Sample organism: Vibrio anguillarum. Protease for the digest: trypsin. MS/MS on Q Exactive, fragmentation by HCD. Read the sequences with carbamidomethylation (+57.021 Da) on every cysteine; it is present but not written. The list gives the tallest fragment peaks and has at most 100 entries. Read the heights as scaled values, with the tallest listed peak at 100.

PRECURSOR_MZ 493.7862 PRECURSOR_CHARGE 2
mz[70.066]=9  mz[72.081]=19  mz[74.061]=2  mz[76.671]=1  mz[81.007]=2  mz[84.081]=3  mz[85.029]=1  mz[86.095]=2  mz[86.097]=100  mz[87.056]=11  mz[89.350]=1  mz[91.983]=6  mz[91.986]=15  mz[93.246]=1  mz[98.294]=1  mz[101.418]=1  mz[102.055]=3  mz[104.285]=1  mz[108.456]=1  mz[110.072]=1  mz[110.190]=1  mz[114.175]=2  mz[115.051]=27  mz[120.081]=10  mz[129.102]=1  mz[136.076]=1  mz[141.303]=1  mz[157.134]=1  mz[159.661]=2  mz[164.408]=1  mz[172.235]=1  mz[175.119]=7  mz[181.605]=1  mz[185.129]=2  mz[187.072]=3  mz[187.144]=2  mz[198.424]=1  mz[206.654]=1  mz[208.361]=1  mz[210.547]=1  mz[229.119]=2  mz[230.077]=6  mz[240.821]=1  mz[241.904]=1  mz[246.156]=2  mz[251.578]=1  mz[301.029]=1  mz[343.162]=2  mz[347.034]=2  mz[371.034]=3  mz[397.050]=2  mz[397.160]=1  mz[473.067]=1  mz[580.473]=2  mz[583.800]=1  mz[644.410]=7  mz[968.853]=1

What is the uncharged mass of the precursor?
From (m/z − 1.00728) × 2 we get 985.558 Da.

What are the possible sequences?
[Carbamyl]-ADLATLLAR (0.85); else something unlisted (0.15)

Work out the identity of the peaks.
74.061	T immonium
86.097	L/I immonium
87.056	a1
115.051	b1
157.134	int. LA-CO
175.119	y1
185.129	int. LA
229.119	int. DL
230.077	b2
246.156	y2
343.162	b3
644.410	y6

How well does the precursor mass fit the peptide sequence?
The m/z should be 493.7851 in theory, so the error is +2.2 ppm.

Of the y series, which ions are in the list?
y1, y2 and y6.